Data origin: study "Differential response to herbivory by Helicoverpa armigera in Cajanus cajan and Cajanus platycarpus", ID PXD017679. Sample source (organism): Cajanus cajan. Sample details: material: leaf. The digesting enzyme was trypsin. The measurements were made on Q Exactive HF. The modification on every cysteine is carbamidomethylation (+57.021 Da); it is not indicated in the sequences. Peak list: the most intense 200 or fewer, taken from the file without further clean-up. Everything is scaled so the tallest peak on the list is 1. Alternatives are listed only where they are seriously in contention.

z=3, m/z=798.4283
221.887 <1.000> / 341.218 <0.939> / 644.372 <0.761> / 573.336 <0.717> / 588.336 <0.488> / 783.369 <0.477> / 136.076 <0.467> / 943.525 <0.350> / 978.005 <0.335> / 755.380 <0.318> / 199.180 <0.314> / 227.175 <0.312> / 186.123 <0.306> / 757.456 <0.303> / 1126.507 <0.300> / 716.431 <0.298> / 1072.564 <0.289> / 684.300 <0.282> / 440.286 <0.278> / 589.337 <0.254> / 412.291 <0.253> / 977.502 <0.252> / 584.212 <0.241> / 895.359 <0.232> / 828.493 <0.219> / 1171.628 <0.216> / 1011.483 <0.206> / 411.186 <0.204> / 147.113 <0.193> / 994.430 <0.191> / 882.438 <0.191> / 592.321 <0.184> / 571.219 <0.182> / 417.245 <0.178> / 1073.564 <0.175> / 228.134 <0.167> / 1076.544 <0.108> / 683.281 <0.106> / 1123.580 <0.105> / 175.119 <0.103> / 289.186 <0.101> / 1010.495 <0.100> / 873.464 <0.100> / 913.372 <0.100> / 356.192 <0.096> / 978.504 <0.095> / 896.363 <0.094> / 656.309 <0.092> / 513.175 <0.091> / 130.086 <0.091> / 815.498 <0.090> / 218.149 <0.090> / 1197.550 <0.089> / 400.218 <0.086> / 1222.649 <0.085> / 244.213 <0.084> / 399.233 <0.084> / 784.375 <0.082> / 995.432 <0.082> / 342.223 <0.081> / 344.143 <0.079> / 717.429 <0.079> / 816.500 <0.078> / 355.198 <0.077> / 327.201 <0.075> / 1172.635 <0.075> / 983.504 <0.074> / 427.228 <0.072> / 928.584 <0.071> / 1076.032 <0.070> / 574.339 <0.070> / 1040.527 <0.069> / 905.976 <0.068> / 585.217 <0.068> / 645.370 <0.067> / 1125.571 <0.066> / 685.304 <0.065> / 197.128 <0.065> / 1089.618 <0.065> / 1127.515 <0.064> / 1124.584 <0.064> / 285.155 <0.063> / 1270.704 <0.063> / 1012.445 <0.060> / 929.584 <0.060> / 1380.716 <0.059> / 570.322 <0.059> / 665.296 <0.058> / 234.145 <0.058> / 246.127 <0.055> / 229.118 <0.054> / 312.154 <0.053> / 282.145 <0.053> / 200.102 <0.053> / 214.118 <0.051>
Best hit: ILNVPPSECIVVEDALAGVQAAK - 99%
Mods: only the fixed ones
Monoisotopic mass: 2392.2672 Da
Precursor mass error: -1.7 ppm
Intensity explained: 55%
Bonds covered: 16 of 22
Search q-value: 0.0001
Organism: Cajanus cajan
Neutral mass: 2392.263 Da
Ion assignments:
- y(1)-NH3, 130.086
- y(1), 147.113
- int. NV-CO, 186.123
- int. VP, 197.128
- a(2), 199.180
- int. QA, 200.102
- int. NV, 214.118
- y(2), 218.149
- b(2), 227.175
- int. LN, 228.134
- int. VE, 229.118
- int. PPS, 282.145
- int. GVQ, 285.155
- y(3), 289.186
- int. LNV, 327.201
- b(3), 341.218
- b(3) 13C, 342.223
- int. VED, 344.143
- int. AGVQ, 356.192
- y(4)-H2O, 399.233
- y(4)-NH3, 400.218
- int. PPSE, 411.186
- a(4), 412.291
- y(4), 417.245
- b(4), 440.286
- int. PPSEC, 571.219
- y(6), 573.336
- y(6) 13C, 574.339
- y(7), 644.372
- y(7) 13C, 645.370
- int. PPSECI, 684.300
- int. PPSECI 13C, 685.304
- y(8), 757.456
- y(9), 828.493
- y(10), 943.525
- y(19)^2, 977.502
- y(19)^2 13C, 978.005
- y(19)^2 13C2, 978.504
- b(9), 1010.495
- y(11), 1072.564
- y(11) 13C, 1073.564
- b(10), 1123.580
- b(10) 13C, 1124.584
- y(12), 1171.628
- y(12) 13C, 1172.635
- b(11), 1222.649
- y(13), 1270.704